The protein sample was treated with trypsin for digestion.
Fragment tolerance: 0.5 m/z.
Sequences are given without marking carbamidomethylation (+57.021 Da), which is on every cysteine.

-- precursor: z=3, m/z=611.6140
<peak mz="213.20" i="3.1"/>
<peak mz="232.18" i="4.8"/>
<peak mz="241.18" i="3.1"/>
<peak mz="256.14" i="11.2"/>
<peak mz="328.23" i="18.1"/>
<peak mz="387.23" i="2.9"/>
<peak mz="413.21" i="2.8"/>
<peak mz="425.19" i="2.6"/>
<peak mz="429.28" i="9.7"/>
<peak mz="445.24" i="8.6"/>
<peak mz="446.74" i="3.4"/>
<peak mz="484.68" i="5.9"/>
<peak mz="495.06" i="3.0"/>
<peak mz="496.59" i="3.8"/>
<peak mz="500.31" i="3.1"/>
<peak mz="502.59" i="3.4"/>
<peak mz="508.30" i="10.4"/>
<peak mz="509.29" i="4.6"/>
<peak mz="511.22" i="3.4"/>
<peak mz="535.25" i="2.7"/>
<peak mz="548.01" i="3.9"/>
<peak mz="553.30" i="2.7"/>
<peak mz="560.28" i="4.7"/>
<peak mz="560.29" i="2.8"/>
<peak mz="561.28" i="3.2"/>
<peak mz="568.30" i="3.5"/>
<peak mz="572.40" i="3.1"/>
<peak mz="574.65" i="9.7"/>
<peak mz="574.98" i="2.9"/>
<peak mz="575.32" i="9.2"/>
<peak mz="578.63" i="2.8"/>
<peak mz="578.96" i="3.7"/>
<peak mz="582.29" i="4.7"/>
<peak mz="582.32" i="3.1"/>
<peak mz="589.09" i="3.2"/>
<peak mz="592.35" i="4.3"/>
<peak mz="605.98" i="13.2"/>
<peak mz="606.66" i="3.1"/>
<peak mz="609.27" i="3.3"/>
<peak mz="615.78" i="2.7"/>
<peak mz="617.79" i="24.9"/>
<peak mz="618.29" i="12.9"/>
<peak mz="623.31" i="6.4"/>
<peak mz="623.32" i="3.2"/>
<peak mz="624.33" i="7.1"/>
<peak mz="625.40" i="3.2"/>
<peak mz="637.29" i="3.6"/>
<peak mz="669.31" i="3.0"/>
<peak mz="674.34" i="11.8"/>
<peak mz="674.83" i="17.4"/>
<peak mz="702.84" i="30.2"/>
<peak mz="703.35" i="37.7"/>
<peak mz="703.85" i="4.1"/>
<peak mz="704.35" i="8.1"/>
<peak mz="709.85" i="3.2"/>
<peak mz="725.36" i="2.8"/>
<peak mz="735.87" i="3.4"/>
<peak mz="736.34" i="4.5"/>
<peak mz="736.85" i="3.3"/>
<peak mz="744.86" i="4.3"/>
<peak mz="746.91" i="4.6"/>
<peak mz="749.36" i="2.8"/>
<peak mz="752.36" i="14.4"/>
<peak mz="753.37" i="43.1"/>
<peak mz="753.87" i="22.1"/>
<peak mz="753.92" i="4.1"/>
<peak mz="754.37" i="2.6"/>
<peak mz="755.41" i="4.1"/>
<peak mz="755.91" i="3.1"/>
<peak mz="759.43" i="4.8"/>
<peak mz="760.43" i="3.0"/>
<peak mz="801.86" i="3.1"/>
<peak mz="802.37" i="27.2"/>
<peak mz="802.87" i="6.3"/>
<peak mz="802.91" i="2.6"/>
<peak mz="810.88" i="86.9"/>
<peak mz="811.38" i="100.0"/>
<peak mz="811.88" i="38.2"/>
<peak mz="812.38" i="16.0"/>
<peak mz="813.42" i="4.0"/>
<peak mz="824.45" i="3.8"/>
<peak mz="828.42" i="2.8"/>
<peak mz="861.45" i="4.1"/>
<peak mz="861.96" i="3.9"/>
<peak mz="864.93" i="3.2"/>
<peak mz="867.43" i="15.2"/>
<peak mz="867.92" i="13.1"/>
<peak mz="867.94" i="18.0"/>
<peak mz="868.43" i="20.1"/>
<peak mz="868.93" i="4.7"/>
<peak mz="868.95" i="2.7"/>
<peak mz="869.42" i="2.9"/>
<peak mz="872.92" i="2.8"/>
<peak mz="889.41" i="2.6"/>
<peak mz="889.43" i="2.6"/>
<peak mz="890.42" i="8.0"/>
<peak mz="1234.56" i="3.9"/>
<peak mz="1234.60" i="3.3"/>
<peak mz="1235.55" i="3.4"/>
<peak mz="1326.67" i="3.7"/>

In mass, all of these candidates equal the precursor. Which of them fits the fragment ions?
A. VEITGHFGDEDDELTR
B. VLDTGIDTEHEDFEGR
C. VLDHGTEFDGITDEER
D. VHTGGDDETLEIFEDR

Answer: B (VLDTGIDTEHEDFEGR).

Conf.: very high, 99%
Peak labels: 232.18 [y2+], 508.30 [y4+], 623.31 [y5+], 752.36 [y6+], 889.41 [y7+], 445.24 [y7++], 560.28 [y9++], 1234.56 [y10+], 617.79 [y10++], 674.34 [y11++], 702.84 [y12++], 753.37 [y13++], 810.88 [y14++], 867.43 [y15++], 213.20 [b2+], 328.23 [b3+], 429.28 [b4+], 509.29 [y4+ 13C]